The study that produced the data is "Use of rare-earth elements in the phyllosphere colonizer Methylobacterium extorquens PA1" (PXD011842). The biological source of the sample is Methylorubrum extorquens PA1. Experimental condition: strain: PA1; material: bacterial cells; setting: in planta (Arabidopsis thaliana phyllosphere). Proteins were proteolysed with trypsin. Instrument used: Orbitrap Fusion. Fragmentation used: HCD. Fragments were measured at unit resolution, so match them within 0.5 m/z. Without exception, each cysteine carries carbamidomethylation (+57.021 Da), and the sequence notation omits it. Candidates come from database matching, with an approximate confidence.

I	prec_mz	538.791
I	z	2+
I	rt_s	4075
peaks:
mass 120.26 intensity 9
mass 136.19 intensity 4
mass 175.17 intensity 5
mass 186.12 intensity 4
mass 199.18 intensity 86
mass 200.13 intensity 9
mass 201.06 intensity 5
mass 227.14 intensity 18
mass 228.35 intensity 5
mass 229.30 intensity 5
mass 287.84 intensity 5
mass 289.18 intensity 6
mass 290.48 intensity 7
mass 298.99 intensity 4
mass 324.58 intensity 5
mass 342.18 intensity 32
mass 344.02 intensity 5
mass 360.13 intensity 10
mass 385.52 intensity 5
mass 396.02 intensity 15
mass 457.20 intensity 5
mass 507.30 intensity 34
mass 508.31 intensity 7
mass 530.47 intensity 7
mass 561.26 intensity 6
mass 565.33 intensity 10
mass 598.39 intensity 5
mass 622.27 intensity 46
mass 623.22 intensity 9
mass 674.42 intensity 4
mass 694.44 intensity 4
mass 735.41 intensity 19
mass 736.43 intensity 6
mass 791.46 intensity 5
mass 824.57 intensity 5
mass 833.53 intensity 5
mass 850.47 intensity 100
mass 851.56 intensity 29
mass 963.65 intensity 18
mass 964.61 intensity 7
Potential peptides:
#1 ILDLDFANR (99%)
Share of listed intensity explained: 77%; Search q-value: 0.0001; Measured neutral mass: 1075.567 Da; Order taken from the database: none
Interpreted peaks: y1 (175.17), y2 (289.18), y3 (360.13), y4 (507.30), y5 (622.27), y6 (735.41), y7 (850.47), y8 (963.65), b2 (227.14), b3 (342.18), a2 (199.18), imm. F (120.26), y4 iso1 (508.31), y5 iso1 (623.22), y6 iso1 (736.43), y7 iso1 (851.56), y8 iso1 (964.61)